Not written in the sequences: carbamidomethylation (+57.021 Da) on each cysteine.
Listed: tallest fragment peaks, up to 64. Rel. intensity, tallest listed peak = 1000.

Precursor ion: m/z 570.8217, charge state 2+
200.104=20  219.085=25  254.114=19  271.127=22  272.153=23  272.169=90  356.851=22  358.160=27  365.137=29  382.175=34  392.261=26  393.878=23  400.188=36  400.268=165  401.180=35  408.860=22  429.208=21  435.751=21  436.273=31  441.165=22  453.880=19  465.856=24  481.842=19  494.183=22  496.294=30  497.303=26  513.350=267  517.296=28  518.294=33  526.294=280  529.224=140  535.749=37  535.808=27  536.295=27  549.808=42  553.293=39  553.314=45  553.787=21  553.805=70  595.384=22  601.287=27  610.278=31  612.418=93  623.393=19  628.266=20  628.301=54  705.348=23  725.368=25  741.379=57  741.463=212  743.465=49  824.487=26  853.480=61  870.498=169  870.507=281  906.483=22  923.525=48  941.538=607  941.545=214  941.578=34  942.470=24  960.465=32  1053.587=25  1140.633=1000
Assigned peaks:
m/z 272.17: y2 +PR
m/z 400.27: y3 +K
m/z 513.35: y4 +L
m/z 612.42: y5 +V
m/z 741.46: y6 +E
m/z 870.51: y7 +E
m/z 435.75: y7(2+)
m/z 941.55: y8 +A
m/z 200.10: b2 +AQ
m/z 400.19: b4 +AE
m/z 529.22: b5 +E
m/z 628.30: b6 +V
m/z 741.38: b7 +L
m/z 595.38: y5-NH3
m/z 853.48: y7-NH3
m/z 923.53: y8-H2O
m/z 526.29: y9-H2O(2+)
m/z 254.11: b3-NH3
m/z 382.18: b4-H2O
m/z 610.28: b6-H2O
m/z 1140.63: prec
m/z 358.16: internal EEV
Leading candidate: AQAEEVLKPR
Confidence: 99%
Monoisotopic mass: 1139.6299 Da
Intensity explained: 62%
Bond coverage: 7 of 9
From protein: GGDEF/EAL phosphodiesterase PdeA (pdeA, A0A0H3CDG5)
Residues the ladder does not order: A1-Q2, P9-R10

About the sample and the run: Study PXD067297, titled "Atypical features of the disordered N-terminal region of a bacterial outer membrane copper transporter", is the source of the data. This one is from Caulobacter vibrioides NA1000. The sample: strain: NA1000; medium: PYE. Cleaved with trypsin. Note that the instrument was timsTOF Pro.